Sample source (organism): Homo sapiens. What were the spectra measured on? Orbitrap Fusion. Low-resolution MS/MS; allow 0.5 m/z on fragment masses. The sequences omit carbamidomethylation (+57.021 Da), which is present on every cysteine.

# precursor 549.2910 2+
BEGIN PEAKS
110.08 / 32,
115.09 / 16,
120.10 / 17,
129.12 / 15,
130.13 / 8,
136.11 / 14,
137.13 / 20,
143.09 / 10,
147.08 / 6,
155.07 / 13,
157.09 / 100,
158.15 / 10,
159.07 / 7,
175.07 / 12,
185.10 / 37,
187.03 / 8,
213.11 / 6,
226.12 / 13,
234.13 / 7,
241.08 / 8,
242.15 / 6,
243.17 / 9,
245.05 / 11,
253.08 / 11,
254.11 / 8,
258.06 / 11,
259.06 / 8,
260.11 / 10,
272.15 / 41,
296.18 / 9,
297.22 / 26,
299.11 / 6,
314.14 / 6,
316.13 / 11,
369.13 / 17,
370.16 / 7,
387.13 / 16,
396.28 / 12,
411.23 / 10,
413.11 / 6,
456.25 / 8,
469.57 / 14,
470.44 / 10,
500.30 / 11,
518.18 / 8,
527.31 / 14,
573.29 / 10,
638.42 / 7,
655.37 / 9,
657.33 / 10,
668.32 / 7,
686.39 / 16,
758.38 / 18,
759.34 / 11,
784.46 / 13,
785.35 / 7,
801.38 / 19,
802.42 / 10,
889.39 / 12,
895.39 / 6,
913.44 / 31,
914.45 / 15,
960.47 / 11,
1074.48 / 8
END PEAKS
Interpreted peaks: y1 +K(+8) = 155.07 | y2 +A = 226.12 | y3 +A = 297.22 | y4 +V = 396.28 | y5 +M = 527.31 | y6 +Q = 655.37 | y7 +E = 784.46 | y8 +E = 913.44 | b2 +AI = 185.10 | b3 +E = 314.14 | b7 = 801.38 | y1-H2O = 137.13 | y6-NH3 = 638.42 | y8-H2O = 895.39 | b3-H2O = 296.18 | a2 = 157.09 | y7+i = 785.35 | b7+i = 802.42 | y8+i = 914.45
What it could be: {"AIEEQMVAAK(+8)": "99%"}
Elemental formula: C40[13C]6H80N10[15N]2O16S
Calculated monoisotopic mass: 1096.5678 Da
Mass error: -0.3 ppm
Share of listed intensity explained: 41%
From protein: RNA cytidine acetyltransferase (NAT10, Q9H0A0)
Residues: 913-922
Taxon: Homo sapiens